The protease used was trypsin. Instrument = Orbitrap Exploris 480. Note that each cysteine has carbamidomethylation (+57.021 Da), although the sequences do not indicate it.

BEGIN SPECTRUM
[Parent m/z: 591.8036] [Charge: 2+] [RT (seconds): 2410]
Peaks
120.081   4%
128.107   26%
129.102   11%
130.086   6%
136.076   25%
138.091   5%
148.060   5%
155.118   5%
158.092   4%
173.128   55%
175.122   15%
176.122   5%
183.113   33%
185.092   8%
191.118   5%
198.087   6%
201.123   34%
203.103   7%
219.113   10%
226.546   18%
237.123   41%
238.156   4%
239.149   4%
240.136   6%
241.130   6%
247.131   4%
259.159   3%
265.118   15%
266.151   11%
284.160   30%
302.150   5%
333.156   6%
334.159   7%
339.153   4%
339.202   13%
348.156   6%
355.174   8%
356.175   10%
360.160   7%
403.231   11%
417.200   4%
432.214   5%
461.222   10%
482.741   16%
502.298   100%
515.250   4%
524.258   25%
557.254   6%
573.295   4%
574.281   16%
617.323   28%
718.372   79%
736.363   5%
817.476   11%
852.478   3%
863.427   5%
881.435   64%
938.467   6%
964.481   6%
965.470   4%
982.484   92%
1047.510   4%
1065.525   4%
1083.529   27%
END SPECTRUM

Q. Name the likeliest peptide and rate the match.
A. VTTYTDVRVE (confidence 99%)

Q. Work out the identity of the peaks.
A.
* 136.08 = imm. Y
* 148.06 = y1
* 173.13 = a2
* 183.11 = b2-18
* 185.09 = int(TT-18)
* 201.12 = b2
* 203.10 = int(TT)
* 237.12 = int(TY-28)
* 247.13 = y2
* 265.12 = int(TY)
* 284.16 = b3-18
* 403.23 = y3
* 432.21 = y7-18^2+
* 482.74 = y8-18^2+
* 502.30 = y4
* 617.32 = y5
* 718.37 = y6
* 863.43 = y7-18
* 881.44 = y7
* 964.48 = y8-18
* 982.48 = y8
* 1065.53 = y9-18
* 1083.53 = y9